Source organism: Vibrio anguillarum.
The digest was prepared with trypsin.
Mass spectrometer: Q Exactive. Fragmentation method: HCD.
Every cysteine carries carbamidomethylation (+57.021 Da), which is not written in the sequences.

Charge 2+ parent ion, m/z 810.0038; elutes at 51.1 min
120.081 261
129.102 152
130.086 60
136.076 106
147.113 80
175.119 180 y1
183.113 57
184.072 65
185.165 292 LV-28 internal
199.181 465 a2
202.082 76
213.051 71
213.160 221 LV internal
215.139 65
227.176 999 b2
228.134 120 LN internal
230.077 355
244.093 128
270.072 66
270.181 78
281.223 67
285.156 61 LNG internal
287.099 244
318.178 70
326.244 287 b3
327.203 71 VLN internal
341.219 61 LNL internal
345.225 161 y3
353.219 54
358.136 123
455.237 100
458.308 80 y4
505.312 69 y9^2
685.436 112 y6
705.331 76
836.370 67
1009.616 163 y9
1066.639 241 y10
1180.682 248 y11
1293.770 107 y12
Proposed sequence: ILVLNGPNLNLLGLR
Conf.: confident
Mass error: +0.0 ppm
Intensity explained: 62%
Cleavages seen: 9 of 14
Order not fixed by the main ion series: P7-L9, N10-L11, G13-L14